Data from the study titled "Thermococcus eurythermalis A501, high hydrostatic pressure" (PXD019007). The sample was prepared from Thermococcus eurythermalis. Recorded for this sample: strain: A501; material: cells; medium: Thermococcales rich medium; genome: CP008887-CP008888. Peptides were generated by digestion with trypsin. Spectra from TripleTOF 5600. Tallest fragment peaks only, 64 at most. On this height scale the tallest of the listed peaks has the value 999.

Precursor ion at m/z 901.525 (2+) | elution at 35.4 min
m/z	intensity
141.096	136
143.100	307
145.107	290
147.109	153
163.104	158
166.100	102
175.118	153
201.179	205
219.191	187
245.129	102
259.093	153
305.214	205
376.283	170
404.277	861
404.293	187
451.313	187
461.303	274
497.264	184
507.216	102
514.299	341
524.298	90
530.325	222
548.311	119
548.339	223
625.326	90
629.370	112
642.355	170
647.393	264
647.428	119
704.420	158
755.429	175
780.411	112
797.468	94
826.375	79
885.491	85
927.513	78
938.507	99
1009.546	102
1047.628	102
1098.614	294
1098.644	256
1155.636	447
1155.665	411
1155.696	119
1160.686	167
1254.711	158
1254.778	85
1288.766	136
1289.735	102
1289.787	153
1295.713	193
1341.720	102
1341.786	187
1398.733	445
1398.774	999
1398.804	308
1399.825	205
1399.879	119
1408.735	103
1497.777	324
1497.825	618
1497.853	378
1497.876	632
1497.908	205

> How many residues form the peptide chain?
Peptide length = 14 residues.

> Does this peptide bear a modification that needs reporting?
Yes, the peptide bears an iTRAQ 8-plex tag on the N-terminus.

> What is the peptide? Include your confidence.
[iTRAQ8plex]-VGSVGPVFLQPIER (near certain)

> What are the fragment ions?
175.118 = y1 +R, 514.299 = y4 +PIE, 642.355 = y5 +Q, 755.429 = y6 +L, 1098.644 = y9 +PVF, 1155.665 = y10 +G, 1254.711 = y11 +V, 1398.774 = y13 +GS, 404.277 = b1 +[iTRAQ8plex]-V, 461.303 = b2 +G, 548.339 = b3 +S, 647.393 = b4 +V, 704.420 = b5 +G, 1047.628 = b8 +PVF, 1160.686 = b9 +L, 1288.766 = b10 +Q, 497.264 = y4-17, 625.326 = y5-17, 885.491 = y7-17, 530.325 = b3-18, 376.283 = a1, 305.214 = intact tag

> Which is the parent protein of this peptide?
Uncharacterized protein (TEU_10485, A0A097QW76), residues 30 to 43.

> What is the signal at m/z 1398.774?
The peak at m/z 1398.774 comes from y13, that is, the last 13 residues (GSVGPVFLQPIER), charge 1+.

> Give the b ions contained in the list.
b1, b2, b3, b4, b5, b8, b9 and b10.